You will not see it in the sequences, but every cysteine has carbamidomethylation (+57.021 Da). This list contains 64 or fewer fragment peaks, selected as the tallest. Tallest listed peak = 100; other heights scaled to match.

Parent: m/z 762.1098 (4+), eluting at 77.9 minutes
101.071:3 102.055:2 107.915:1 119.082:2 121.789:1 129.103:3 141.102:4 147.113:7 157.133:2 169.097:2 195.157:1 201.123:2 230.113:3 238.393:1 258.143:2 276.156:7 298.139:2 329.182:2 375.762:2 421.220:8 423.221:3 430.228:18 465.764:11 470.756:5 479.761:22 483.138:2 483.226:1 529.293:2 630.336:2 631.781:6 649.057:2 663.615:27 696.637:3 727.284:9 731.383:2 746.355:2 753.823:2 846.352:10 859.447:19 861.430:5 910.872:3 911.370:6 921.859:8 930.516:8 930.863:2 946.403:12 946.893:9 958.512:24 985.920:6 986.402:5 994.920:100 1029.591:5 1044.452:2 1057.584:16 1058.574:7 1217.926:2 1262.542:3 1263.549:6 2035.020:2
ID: ICRTVTQVVPAEGQEN(+0.98)GQREEEEEEK, probability 0.95
Modified residues: deamidation on N16 | Molecular formula: C123H201N37O51S | Theoretical neutral mass: 3044.3993 Da | Precursor error: +3.5 ppm | Matched intensity: 80% | Bond coverage: 12 of 25 | From protein: Apoptotic chromatin condensation inducer in the nucleus (ACIN1, Q9UKV3)
What each peak is: [(101.071, "imm Q"), (102.055, "imm E"), (129.103, "y1-H2O"), (141.102, "int PA-CO"), (147.113, "y1"), (169.097, "int PA"), (201.123, "int TV"), (230.113, "int TQ"), (258.143, "y2-H2O"), (276.156, "y2"), (298.139, "int PAE"), (329.182, "int VTQ"), (421.220, "b7-H2O²⁺"), (430.228, "b3"), (470.756, "b8-H2O²⁺"), (479.761, "b8²⁺"), (529.293, "b9²⁺"), (630.336, "b5"), (631.781, "y10²⁺"), (663.615, "y17³⁺"), (696.637, "y18³⁺"), (731.383, "b6"), (846.352, "y14²⁺"), (859.447, "b7"), (910.872, "y15²⁺"), (911.370, "y15²⁺ iso1"), (930.516, "a8"), (946.403, "y16²⁺"), (958.512, "b8"), (985.920, "y17-H2O²⁺"), (986.402, "y17-NH3²⁺"), (994.920, "y17²⁺"), (1029.591, "a9"), (1044.452, "y18²⁺"), (1057.584, "b9"), (1262.542, "y10")]

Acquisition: The sample material stems from Homo sapiens. Sample conditions: method: Q Exactive, LC-MS/MS. Proteins were subjected to digestion with trypsin. The spectra were recorded with HCD fragmentation.